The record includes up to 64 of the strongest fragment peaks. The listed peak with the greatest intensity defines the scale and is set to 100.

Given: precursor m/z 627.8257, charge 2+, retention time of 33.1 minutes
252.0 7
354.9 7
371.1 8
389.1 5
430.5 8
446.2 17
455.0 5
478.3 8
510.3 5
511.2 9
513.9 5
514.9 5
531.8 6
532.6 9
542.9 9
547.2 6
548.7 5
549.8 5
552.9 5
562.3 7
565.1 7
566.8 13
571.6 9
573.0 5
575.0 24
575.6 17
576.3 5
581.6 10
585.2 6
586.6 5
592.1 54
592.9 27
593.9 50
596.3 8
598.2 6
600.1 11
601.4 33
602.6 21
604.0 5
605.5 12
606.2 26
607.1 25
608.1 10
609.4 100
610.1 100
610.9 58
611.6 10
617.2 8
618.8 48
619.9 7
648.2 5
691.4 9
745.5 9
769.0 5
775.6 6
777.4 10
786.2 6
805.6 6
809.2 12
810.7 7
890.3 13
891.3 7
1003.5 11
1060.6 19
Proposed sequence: (cam)-HGLLESDVTAR, 0.50; or H(cam)GLLESDVTAR, 0.35
The doubt is over which residue is modified.
Neutral mass: 1253.637 Da
Interpreted peaks for the first candidate: 446.2 = y4+, 648.2 = y6+, 777.4 = y7+, 389.1 = y7++, 1003.5 = y9+, 1060.6 = y10+, 252.0 = b2+, 478.3 = b4+, 809.2 = b7+, 890.3 = y8+ or b8-H2O+, 618.8 = p-H2O++

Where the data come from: The protease here was trypsin. Fragment ions were generated by CID. Fragment m/z values are accurate only to about 0.5.